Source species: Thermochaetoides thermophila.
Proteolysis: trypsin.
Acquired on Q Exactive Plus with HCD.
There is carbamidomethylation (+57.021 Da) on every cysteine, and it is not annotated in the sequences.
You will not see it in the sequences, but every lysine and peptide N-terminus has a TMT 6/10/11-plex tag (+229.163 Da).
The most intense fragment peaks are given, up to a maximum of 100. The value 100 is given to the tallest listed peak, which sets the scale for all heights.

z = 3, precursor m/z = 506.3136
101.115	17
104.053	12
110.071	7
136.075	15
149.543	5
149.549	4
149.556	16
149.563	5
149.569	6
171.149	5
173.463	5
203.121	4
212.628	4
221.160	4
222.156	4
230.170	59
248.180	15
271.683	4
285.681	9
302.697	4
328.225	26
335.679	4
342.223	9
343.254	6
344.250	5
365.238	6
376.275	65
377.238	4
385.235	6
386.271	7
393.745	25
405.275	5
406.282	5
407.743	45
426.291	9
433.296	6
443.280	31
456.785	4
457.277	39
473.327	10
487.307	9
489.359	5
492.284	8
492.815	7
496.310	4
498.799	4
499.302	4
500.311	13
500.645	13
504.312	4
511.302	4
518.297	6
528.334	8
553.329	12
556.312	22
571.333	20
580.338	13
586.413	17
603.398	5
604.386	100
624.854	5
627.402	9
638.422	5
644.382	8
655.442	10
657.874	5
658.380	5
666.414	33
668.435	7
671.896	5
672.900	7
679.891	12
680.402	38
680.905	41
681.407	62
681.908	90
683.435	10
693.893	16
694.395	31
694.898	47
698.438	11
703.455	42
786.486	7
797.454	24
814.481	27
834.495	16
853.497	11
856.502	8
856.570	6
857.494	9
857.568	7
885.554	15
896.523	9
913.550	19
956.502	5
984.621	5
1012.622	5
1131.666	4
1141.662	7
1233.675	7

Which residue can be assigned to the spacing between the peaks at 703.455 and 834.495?
Taking the difference yields 131.040, in agreement with methionine (M), residue mass 131.040.

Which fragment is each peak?
376.275 y1 +K | 604.386 y3 +VE | 302.697 y3++ | 703.455 y4 +V | 834.495 y5 +M | 1131.666 y8 +PSI | 386.271 b1 +R | 285.681 b3++ +PS | 683.435 b4 +I | 342.223 b4++ | 814.481 b5 +M | 407.743 b5++ | 913.550 b6 +V | 457.277 b6++ | 1012.622 b7 +V | 1141.662 b8 +E | 571.333 b8++ | 487.307 y2-H2O | 553.329 b3-NH3 | 666.414 b4-NH3 | 797.454 b5-NH3 | 896.523 b6-NH3 | 655.442 a4 | 786.486 a5 | 885.554 a6 | 984.621 a7 | 500.311 p-H2O+++ | 500.645 p-NH3+++ | 104.053 imm(M) | 230.170 tag ion

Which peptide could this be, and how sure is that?
- RPSIMVVEK, 0.99

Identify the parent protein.
Translation initiation factor eIF2B subunit delta (CTHT_0028980, G0S811, Chaetomium thermophilum), residues 119 to 127.

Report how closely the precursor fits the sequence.
The m/z calculates to 506.3144, so the error is -1.5 ppm.